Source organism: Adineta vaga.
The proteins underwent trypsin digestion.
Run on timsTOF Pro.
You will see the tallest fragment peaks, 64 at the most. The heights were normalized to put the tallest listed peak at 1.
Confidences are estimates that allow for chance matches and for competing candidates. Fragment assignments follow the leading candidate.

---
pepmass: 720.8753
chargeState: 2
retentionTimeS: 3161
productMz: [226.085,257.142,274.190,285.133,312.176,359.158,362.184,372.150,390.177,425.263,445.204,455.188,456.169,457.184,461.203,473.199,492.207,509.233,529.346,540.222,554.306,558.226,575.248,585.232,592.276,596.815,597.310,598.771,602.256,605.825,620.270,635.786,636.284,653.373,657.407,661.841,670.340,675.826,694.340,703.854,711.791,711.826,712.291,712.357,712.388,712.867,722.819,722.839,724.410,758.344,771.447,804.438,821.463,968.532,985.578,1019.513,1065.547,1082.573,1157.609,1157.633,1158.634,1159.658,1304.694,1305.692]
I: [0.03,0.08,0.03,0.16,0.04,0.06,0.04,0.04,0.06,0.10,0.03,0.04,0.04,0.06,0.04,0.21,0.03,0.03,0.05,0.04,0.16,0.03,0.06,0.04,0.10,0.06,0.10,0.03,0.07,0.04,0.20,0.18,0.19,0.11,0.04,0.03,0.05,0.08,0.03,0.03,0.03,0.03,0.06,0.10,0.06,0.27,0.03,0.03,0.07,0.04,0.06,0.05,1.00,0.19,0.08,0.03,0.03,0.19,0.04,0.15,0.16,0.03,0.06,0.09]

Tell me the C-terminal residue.
R = arginine.

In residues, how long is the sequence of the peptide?
12 residues long.

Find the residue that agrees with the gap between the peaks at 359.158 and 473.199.
A gap of 114.041 fits asparagine (N), residue mass 114.043.

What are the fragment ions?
{"312.176": "y2", "359.158": "b3", "372.150": "internal EQN", "390.177": "internal QNF", "425.263": "y3", "445.204": "a4", "455.188": "b4-H2O", "456.169": "b4-NH3", "473.199": "b4", "554.306": "y4", "592.276": "a5", "596.815": "y10-H2O(2+)", "597.310": "y10-NH3(2+)", "602.256": "b5-H2O", "605.825": "y10(2+)", "620.270": "b5", "653.373": "y5", "670.340": "y11(2+)", "712.357": "p-NH3(2+)", "724.410": "y6", "804.438": "y7-NH3", "821.463": "y7", "968.532": "y8", "1065.547": "y9-NH3", "1082.573": "y9"}

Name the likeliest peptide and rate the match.
TEQNFPAVEIHR
Match probability: 0.90
Alternatives: none close

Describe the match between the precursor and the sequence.
The computed m/z is 720.8651; the error is therefore +14.1 ppm.